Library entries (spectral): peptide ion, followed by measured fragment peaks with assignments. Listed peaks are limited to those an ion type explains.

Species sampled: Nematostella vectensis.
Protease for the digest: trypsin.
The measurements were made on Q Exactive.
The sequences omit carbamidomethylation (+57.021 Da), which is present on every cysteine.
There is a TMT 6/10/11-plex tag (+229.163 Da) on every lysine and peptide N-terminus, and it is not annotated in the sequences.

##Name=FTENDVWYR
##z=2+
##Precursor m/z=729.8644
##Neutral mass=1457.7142
#mass  Relative intensity  Annotation
836.3950  999  b(5)+
623.3273  710  y(4)+
230.1693  647  whole tag
175.1183  610  y(1)+
159.0911  488  Imm-W
935.4640  386  b(6)+
136.0753  270  Imm-Y
321.1544  232  y(2)-NH3+
1082.4856  198  y(8)+
377.2370  192  b(1)+
349.2423  138  a(1)+
852.3973  118  y(6)+
1121.5436  112  b(7)+
158.0918  108  y(1)-NH3+
507.2336  107  y(3)-NH3+
607.3262  104  b(3)+
524.2598  97  y(3)+
478.2850  80  b(2)+
338.1808  79  y(2)+
112.0868  74  Imm-R-NH3
1093.5485  69  a(7)+
981.4388  61  y(7)+
286.1538  52  internal VW
460.1652  41  internal TEND
907.4710  39  a(6)+
120.0806  39  Imm-F
835.3716  37  y(6)-NH3+
579.3328  33  a(3)+
157.1078  30  y(1)-H2O+
230.0762  29  internal ND
450.2896  25  a(2)+
819.3680  24  b(5)-NH3+
350.1477  23  internal WY
329.1435  23  internal NDV
606.2994  21  y(4)-NH3+
258.1591  21  internal VW-CO
102.0549  20  Imm-E
818.3882  17  b(5)-H2O+
460.2759  17  b(2)-H2O+
963.4280  15  y(7)-H2O+
917.4478  13  b(6)-H2O+
1064.4738  13  y(8)-H2O+
//
Confidence: secure

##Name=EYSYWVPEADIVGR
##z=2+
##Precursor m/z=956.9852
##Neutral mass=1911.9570
#mass  Relative intensity  Annotation
444.2908  999  y(4)+
359.2110  793  b(1)+
856.4475  704  y(8)+
230.1691  703  whole tag
772.3678  534  b(4)+
609.3051  502  b(3)+
1057.5142  467  b(6)+
175.1181  445  y(1)+
413.1649  415  internal PEAD
331.2173  370  a(1)+
522.2733  354  b(2)+
630.3539  270  y(6)+
1141.5942  209  y(10)+
744.3731  194  a(4)+
227.1015  157  internal PE
494.2793  148  a(2)+
158.0917  138  y(1)-NH3+
232.1393  137  y(2)+
754.3590  122  b(4)-H2O+
948.4761  121  parent-NH3++
526.2476  120  internal PEADI
112.0866  117  Imm-R-NH3
298.1378  110  internal PEA
215.1128  108  y(2)-NH3+
1391.7006  108  y(12)+
625.3163  103  internal PEADIV
1304.6639  93  y(11)+
136.0750  92  Imm-Y
314.1818  88  y(3)-NH3+
581.3103  85  a(3)+
1029.5215  84  a(6)+
1554.7410  77  y(13)+
199.1066  66  internal PE-CO
591.2929  64  b(3)-H2O+
839.4229  63  y(8)-NH3+
213.1588  48  internal IV
559.3184  47  y(5)+
157.1077  42  y(1)-H2O+
1469.6672  38  b(10)+
542.2909  38  y(5)-NH3+
229.1175  34  internal DI
300.1536  33  internal ADI
437.1805  30  internal SYW
185.1644  30  internal IV-CO
1283.6178  28  b(8)+
838.4387  25  y(8)-H2O+
399.2240  25  internal ADIV
427.2653  24  y(4)-NH3+
326.1699  21  internal VPE
//
Confidence: secure